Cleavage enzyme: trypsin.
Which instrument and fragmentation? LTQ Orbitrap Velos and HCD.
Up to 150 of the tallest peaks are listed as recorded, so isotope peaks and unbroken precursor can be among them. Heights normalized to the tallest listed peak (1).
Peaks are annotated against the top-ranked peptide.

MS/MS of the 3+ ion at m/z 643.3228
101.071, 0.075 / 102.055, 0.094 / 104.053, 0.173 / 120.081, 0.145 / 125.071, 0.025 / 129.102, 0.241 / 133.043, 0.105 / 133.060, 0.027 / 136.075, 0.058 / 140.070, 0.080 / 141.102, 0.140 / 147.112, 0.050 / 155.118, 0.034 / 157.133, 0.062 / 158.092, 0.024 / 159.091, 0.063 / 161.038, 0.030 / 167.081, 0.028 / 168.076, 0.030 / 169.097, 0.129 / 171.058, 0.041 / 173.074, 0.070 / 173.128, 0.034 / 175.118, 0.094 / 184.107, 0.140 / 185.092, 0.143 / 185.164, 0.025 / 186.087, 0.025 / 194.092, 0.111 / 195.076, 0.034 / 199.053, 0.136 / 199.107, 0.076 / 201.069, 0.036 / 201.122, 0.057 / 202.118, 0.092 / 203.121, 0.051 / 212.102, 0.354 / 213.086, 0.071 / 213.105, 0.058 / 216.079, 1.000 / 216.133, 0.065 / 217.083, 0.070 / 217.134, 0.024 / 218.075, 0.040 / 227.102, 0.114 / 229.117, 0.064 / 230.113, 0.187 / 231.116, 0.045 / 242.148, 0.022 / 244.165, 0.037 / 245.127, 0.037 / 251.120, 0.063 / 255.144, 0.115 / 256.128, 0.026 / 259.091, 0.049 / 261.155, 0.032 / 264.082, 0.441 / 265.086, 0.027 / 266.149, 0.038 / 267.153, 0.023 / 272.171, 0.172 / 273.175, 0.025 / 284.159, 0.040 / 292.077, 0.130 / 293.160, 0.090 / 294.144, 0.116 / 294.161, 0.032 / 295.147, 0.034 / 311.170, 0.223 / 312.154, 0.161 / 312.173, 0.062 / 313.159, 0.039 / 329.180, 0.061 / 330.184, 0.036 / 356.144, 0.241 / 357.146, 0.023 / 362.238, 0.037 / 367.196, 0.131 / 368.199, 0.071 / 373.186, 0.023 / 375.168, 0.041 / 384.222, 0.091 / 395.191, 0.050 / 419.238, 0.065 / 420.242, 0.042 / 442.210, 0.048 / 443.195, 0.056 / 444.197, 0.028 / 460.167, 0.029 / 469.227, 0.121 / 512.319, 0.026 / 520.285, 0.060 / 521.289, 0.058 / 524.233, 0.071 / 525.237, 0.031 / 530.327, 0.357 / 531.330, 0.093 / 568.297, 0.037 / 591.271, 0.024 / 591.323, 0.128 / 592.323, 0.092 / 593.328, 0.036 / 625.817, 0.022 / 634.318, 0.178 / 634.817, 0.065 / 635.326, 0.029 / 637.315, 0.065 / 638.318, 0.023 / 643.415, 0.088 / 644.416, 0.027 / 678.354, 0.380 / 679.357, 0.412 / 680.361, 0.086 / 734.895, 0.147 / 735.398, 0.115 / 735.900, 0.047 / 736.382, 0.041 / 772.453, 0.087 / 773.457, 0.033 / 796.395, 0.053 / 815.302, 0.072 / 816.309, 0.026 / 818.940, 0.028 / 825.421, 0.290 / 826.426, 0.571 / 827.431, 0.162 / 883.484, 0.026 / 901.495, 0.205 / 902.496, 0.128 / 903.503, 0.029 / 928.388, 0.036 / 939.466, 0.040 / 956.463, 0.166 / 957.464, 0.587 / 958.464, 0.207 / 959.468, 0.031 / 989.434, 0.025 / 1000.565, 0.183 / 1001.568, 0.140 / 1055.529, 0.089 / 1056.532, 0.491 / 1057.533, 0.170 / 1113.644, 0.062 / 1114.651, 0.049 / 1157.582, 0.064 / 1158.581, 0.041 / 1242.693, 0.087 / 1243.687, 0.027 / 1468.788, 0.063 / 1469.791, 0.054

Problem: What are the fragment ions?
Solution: 147.112 -> y_1 | 362.238 -> y_3 | 530.327 -> y_5 | 772.453 -> y_7 | 901.495 -> y_8 | 1000.565 -> y_9 | 1113.644 -> y_10 | 1242.693 -> y_11 | 1468.788 -> y_13 | 734.895 -> y_13^2 | 818.940 -> y_15^2 | 292.077 -> b_2 | 460.167 -> b_4 | 815.302 -> b_7 | 928.388 -> b_8 | 129.102 -> y_1-H2O | 512.319 -> y_5-H2O | 883.484 -> y_8-H2O | 133.043 -> a_1 | 264.082 -> a_2 | 637.315 -> precursor-H2O^3 | 102.055 -> imm. E | 104.053 -> imm. M | 265.086 -> a_2 13C | 531.330 -> y_5 13C | 735.398 -> y_13^2 13C | 735.900 -> y_13^2 13C2 | 773.457 -> y_7 13C | 816.309 -> b_7 13C | 902.496 -> y_8 13C | 903.503 -> y_8 13C2 | 1001.568 -> y_9 13C | 1114.651 -> y_10 13C | 1243.687 -> y_11 13C | 1469.791 -> y_13 13C

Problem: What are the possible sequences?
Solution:
1. C[Carbamidomethyl]MPAPEEIVEELPASKK | 99%
Another precursor seems to contribute: QTVMFSATFPR/2 at m/z 642.82, with 175.118 -> y_1 | 230.113 -> b_2 | 272.171 -> y_2 | 329.180 -> b_3 | 419.238 -> y_3 | 520.285 -> y_4 | 591.323 -> y_5 | 678.354 -> y_6 | 825.421 -> y_7 | 956.463 -> y_8 | 1055.529 -> y_9